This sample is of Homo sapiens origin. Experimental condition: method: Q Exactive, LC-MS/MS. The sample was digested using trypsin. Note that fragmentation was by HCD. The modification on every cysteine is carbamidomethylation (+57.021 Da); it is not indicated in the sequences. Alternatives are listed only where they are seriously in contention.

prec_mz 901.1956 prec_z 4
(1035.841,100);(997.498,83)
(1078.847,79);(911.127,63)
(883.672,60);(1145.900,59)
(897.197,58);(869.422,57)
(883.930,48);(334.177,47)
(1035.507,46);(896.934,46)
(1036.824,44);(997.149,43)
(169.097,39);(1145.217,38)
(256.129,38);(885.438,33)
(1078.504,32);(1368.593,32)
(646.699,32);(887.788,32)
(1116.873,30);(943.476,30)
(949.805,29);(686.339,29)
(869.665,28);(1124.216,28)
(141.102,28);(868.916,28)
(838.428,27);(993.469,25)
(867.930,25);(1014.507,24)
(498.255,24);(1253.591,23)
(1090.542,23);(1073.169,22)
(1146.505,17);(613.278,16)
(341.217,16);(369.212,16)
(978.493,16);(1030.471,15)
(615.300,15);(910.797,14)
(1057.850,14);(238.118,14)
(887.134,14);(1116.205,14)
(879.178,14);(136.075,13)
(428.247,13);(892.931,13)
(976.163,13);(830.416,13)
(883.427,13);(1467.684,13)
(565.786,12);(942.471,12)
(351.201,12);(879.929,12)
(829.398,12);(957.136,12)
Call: APSLEDGSDAFM(+15.99)SPQDVRGTSENLPERSVPLRK, probability 90%
PTMs: oxidation on M12
Theoretical neutral mass: 3600.7478 Da
Protein: Large neutral amino acids transporter small subunit 3 (SLC43A1, O75387)
Observed mass: 3600.753 Da
What each peak is: 646.699 -> y17 3+, 887.134 -> y23 3+, 910.797 -> y24 3+, 997.149 -> y27 3+, 1035.507 -> y28 3+, 1078.504 -> y29 3+, 1116.205 -> y30 3+, 1145.217 -> y31 3+, 883.427 -> y32 4+, 169.097 -> b2, 256.129 -> b3, 369.212 -> b4, 498.255 -> b5, 613.278 -> b6, 1030.471 -> b29 3+, 238.118 -> b3-H2O, 351.201 -> b4-H2O, 141.102 -> a2, 341.217 -> a4, 896.934 -> prec-NH3 4+, 1035.841 -> y28 3+ isotope, 1078.847 -> y29 3+ isotope